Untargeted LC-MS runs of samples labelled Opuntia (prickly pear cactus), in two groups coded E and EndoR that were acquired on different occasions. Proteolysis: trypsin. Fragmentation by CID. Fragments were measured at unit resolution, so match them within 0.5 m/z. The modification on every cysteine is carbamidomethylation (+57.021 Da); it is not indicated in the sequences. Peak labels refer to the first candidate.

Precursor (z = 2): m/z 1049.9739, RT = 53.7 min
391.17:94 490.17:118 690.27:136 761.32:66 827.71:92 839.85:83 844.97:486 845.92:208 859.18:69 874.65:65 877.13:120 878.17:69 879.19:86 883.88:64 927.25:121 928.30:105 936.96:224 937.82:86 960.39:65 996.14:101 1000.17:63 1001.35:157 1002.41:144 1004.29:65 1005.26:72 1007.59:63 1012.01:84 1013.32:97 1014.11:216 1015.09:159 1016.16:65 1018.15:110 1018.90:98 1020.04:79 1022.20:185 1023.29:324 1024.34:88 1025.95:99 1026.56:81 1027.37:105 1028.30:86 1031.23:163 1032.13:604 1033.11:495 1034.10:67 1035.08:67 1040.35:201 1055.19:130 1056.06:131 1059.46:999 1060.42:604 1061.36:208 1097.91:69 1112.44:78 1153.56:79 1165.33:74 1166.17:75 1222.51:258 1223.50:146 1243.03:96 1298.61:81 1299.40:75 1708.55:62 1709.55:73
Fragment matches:
y3	391.17
y4	490.17
y6	690.27
y7	761.32
y10	1059.46
y11	1222.51
y16(2+)	936.96
b7	877.13
b8	1040.35
b15	1708.55
b7-H2O	859.18
b8-H2O	1022.20
b7 M+1	878.17
y10 M+1	1060.42
y11 M+1	1223.50
b15 M+1	1709.55
Call: IICMDDEYPSNASLVESR
Reliability: 90%
Runners-up: none found
Modifications: only the fixed ones
Formula: C87H139N23O33S2
Theoretical neutral mass: 2097.9347 Da
Precursor mass error: -0.7 ppm
Backbone bonds with an ion: 7 of 17
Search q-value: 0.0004
Neutral mass: 2097.933 Da
Stretches of unproven order: C3-E7, P9-N11, S13-L14, E16-R18